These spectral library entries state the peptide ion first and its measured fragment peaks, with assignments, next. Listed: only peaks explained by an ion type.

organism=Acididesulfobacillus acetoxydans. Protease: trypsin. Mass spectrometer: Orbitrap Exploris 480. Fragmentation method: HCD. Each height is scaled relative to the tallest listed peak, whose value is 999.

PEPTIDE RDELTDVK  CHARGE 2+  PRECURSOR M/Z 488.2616
[730.340,999](b6)  [129.103,738](y1-H2O)  [147.114,353](y1)  [246.183,346](y2)  [130.087,178](y1-NH3)
[713.313,73](b6-NH3)  [101.108,53](imm. K)  [228.172,34](y2-H2O)  [615.315,32](b5)  [514.268,31](b4)
Assignment confidence: 0.98

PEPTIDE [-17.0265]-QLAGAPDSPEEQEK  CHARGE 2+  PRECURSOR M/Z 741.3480
[1058.467,999](y9)  [353.184,822](b4)  [296.162,562](b3)  [529.740,428](y9^2)  [846.387,349](y7)
[759.359,269](y6)  [1060.459,218](b11-H2O)  [129.103,168](y1-H2O)  [424.222,161](b5)  [961.416,154](y8)
[300.123,131](int(PDS))  [396.224,111](a5)  [213.088,108](int(PD))  [533.257,70](y4)  [325.191,67](a4)
[1040.458,62](y9-H2O)  [197.129,58](a2)  [404.216,49](y3)
Assignment confidence: 0.99

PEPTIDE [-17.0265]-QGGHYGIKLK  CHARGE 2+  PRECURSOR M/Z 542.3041
[129.103,999](y1-H2O)  [147.114,446](y1)  [363.143,423](b4)  [696.312,410](b7)  [583.228,367](b6)
[335.148,285](a4)  [824.409,281](b8)  [533.300,272](prec-H2O^2)  [260.198,256](y2)  [558.398,245](y5)
[919.483,235](b9-H2O)  [526.206,233](b5)  [668.318,221](a7)  [130.087,220](y1-NH3)  [498.214,218](a5)
[721.468,211](y6)  [937.491,179](b9)  [533.795,163](prec-NH3^2)  [469.251,155](b9^2)  [283.113,155](b6-H2O^2)
[110.072,114](imm. H)  [388.295,93](y3)
Assignment confidence: 0.99

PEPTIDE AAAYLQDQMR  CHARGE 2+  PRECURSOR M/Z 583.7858
[790.392,999](y6)  [677.306,983](y5)  [953.455,584](y7)  [143.082,533](b2)  [214.120,453](b3)
[136.076,437](imm. Y)  [1024.493,388](y8)  [549.247,315](y4)  [115.087,298](a2)  [207.114,225](int(AY-CO))
[434.221,208](y3)  [349.190,184](a4)  [175.120,159](y1)  [235.108,133](int(AY))  [660.276,96](y5-NH3)
[377.185,83](b4)  [395.702,55](y6^2)  [348.194,54](int(AYL))  [419.229,49](int(AAYL))
Assignment confidence: 0.99